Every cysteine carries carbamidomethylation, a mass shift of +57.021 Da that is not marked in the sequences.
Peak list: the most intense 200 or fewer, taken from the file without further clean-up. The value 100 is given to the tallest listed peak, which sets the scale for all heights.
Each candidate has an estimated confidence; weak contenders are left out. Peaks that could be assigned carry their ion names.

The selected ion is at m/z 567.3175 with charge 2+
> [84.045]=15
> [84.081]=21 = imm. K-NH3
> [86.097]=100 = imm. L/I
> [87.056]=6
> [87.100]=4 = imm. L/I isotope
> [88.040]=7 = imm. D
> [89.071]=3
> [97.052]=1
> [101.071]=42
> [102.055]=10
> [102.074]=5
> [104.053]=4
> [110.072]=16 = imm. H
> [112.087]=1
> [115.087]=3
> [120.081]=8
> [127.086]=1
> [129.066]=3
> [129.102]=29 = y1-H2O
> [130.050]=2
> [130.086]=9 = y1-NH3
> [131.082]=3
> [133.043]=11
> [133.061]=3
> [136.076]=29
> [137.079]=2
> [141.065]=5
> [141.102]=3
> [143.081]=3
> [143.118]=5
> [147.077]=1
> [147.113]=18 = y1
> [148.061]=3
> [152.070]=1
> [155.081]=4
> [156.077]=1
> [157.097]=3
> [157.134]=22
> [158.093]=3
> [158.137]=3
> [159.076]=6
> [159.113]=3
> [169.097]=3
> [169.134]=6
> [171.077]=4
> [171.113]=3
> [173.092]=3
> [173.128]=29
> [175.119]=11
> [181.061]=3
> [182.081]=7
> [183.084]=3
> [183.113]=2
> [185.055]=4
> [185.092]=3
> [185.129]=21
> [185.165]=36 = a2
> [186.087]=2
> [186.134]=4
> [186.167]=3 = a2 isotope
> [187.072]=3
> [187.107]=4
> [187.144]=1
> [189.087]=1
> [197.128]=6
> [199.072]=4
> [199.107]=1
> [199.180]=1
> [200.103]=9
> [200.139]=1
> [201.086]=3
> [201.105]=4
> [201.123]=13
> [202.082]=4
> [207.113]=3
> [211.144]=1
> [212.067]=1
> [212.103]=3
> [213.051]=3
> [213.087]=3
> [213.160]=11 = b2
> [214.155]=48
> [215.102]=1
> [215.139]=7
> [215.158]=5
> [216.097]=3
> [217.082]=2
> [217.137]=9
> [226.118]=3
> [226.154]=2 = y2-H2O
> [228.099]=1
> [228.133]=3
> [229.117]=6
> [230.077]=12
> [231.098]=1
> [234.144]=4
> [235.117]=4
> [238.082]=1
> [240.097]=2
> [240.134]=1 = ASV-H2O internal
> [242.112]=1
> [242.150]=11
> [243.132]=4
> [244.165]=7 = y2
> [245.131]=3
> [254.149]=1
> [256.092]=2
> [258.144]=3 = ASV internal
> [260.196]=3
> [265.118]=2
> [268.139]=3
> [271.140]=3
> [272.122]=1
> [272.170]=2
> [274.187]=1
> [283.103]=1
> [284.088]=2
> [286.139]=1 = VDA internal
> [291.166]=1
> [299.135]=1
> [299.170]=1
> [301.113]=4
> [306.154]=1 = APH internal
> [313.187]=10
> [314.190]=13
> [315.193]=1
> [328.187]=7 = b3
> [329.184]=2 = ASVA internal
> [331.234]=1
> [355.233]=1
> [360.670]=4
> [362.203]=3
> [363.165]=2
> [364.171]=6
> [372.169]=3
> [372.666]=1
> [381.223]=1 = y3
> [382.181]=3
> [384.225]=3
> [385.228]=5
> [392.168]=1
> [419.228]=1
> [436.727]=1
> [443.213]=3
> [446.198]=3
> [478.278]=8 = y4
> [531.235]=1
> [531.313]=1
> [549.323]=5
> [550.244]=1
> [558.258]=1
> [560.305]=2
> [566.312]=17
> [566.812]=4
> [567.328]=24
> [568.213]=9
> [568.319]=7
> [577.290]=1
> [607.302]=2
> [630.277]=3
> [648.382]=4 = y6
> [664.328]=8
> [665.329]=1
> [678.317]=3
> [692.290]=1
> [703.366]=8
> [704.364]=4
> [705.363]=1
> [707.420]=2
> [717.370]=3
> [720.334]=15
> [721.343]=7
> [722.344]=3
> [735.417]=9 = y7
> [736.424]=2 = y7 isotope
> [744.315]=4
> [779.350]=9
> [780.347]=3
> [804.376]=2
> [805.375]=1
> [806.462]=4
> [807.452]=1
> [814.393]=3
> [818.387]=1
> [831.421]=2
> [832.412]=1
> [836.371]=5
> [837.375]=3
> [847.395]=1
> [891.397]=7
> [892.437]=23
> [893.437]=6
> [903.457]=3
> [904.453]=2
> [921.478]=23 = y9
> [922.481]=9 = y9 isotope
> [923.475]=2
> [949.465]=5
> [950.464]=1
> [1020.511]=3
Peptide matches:
1. LVDASVAPHPK: 99%
Modifications: none | Elemental formula: C51H84N14O15 | Precursor error: -3.2 ppm | Explained intensity: 28% | Protein's organism: Giardia intestinalis | Measured neutral mass: 1132.620 Da | Order not shown by the fragments: L1-V2, V6-A7

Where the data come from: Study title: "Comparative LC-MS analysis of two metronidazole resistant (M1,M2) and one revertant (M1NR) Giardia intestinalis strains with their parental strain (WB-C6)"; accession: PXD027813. This sample is of Giardia lamblia ATCC 50803 origin. Sample details: material: trophozoite cells; medium: TYI-S-33; strain: WB-C6; genotype: parental, metronidazole sensitive. Proteins were digested with trypsin. The measurements used Q Exactive Plus as the mass spectrometer and HCD for fragmentation.